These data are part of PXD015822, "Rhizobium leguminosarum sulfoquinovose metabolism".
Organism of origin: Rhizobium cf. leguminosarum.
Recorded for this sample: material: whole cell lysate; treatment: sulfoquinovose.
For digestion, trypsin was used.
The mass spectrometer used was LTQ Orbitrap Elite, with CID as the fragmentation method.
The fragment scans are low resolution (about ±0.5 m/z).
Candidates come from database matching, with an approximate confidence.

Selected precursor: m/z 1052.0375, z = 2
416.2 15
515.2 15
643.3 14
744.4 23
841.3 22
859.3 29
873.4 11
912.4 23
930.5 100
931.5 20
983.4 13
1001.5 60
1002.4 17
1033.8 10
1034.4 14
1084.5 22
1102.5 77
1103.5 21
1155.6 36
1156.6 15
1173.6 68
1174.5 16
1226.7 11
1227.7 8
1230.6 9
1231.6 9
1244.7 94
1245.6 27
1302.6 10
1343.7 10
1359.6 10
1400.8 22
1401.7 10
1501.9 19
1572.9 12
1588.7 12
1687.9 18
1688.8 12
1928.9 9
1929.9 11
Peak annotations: [(416.2, "y3+ +QLR"), (515.2, "y4+ +V"), (643.3, "y5+ +Q"), (744.4, "y6+ +T"), (873.4, "y7+ +E"), (1102.5, "y10+ +TAG"), (1173.6, "y11+ +A"), (1244.7, "y12+ +A"), (1343.7, "y13+ +V"), (1400.8, "y14+ +G"), (1501.9, "y15+ +T"), (1572.9, "y16+ +A"), (859.3, "b9+"), (1230.6, "b14+"), (1359.6, "b15+ +E"), (1588.7, "b17+ +TQ"), (1687.9, "b18+ +V"), (1928.9, "b20+ +QL"), (1226.7, "y12-H2O+"), (841.3, "b9-H2O+"), (912.4, "b10-H2O+"), (983.4, "b11-H2O+"), (1155.6, "b13-H2O+"), (930.5, "y8+ or b10+"), (1001.5, "y9+ or b11+"), (1084.5, "b12-H2O+ or y10-H2O+"), (1103.5, "y10+ iso1"), (1174.5, "y11+ iso1"), (1227.7, "y12-H2O+ iso1"), (1245.6, "y12+ iso1"), (1401.7, "y14+ iso1"), (1688.8, "b18+ iso1"), (1929.9, "b20+ iso1")]
Best hit: DSVTQATGVAATAGETQVQLR, 0.99
Molecular formula: C86H147N27O34; Calculated monoisotopic mass: 2102.0604 Da; Precursor mass error: +0.0 ppm; Intensity explained: 90%; Measured neutral mass: 2102.060 Da; Order not shown by the fragments: D1-Q5, T12-G14, Q19-L20